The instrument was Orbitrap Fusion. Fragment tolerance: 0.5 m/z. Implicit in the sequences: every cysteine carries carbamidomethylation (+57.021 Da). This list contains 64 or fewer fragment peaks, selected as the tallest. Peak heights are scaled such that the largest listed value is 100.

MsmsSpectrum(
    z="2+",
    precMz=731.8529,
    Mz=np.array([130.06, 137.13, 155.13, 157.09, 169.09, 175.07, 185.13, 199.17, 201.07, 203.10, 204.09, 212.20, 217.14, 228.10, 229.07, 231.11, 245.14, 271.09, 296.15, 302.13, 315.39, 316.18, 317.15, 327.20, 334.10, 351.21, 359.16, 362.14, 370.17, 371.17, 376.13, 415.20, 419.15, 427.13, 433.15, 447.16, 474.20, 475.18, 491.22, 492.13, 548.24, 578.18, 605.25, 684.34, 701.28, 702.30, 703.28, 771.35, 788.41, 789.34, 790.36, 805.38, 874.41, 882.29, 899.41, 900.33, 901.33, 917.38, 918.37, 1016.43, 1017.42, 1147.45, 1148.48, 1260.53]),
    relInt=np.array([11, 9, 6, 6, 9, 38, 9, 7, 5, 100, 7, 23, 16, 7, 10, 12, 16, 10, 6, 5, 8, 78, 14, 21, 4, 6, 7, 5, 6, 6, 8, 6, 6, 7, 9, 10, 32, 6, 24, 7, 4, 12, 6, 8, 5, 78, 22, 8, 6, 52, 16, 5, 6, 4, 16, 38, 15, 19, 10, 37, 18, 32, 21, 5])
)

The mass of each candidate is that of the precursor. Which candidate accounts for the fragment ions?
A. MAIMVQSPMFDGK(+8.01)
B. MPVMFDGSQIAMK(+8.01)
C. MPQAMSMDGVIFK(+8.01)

MAIMVQSPMFDGK(+8.01), choice A. Looking at matched b and y ions, we get 15 for A, 2 for B and 4 for C.

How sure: firm
Matched peaks: 137.13 is y1-H2O, 155.13 is y1, 175.07 is a2, 185.13 is b2-H2O, 203.10 is b2, 212.20 is y2, 316.18 is b3, 327.20 is y3, 419.15 is a4, 447.16 is b4, 474.20 is y4, 475.18 is y4 isotope, 605.25 is y5, 684.34 is y6-H2O, 702.30 is y6, 703.28 is y6 isotope, 771.35 is y7-H2O, 789.34 is y7, 790.36 is y7 isotope, 899.41 is y8-H2O, 900.33 is y8-NH3, 901.33 is y8-NH3 isotope, 917.38 is y8, 918.37 is y8 isotope, 1016.43 is y9, 1017.42 is y9 isotope, 1147.45 is y10, 1148.48 is y10 isotope, 1260.53 is y11